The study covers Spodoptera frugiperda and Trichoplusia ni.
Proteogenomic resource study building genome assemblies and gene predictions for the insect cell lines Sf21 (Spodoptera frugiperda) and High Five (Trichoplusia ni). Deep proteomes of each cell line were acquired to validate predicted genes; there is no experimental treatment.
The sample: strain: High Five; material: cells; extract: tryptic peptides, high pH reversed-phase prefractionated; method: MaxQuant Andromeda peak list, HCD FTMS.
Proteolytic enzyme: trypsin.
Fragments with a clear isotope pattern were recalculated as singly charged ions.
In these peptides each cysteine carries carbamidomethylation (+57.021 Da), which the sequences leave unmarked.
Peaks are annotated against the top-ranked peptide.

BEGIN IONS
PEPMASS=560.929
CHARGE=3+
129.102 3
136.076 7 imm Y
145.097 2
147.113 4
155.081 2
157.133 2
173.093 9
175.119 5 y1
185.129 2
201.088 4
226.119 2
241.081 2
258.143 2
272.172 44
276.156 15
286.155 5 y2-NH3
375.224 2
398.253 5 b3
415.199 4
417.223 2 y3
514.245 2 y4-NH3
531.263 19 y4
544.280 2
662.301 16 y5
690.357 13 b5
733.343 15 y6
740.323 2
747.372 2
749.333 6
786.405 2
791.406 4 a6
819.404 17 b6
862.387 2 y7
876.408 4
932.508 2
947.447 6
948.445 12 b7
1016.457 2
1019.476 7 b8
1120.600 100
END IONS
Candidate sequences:
1. RQLYEEEAMNNQR [99%]
Cleavages seen: 8 of 12
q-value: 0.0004
Protein match: Tight junction protein ZO-1-like isoform X1 (LOC113499368, A0A7E5W4N3)
Taxon: Trichoplusia ni
Observed mass: 1679.765 Da
Order not fixed by the main ion series: R1-L3, Y4-E5, N11-Q12